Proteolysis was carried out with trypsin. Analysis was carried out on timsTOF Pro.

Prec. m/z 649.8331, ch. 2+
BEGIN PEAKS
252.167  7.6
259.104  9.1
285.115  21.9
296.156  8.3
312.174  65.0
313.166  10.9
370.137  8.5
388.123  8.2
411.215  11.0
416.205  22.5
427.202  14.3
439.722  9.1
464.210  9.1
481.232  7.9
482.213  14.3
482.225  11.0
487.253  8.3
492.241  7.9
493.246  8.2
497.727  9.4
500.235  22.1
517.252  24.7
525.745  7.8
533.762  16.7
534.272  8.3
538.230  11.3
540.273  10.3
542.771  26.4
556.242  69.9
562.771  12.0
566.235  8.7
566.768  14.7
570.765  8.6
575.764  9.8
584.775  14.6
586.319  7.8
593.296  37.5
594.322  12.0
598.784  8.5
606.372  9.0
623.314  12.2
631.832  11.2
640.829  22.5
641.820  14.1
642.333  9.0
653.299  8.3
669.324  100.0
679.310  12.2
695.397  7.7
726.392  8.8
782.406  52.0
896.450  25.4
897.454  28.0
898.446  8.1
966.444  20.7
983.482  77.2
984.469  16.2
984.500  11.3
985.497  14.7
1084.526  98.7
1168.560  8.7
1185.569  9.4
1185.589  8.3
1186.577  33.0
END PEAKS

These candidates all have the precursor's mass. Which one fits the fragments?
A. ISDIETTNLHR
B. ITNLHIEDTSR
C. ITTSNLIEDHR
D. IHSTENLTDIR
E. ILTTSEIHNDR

C, that is, ITTSNLIEDHR. Matching b and y ions: 3 for A, 4 for B, 13 for C, 3 for D and 2 for E.

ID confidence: 0.99
Assigned peaks: y2 (312.174), y3 (427.202), y4 (556.242), y5 (669.324), y6 (782.406), y7 (896.450), y8 (983.482), y8++ (492.241), y9 (1084.526), y9++ (542.771), y10 (1185.589), y10++ (593.296), b5 (517.252), b10++ (562.771), y4-H2O (538.230), y7-H2O++ (439.722), y8-NH3 (966.444), y9-H2O++ (533.762), y10-NH3 (1168.560), y10-NH3++ (584.775), b5-NH3 (500.235), b7-NH3 (726.392), precursor-H2O++ (640.829), y7 M+1 (897.454)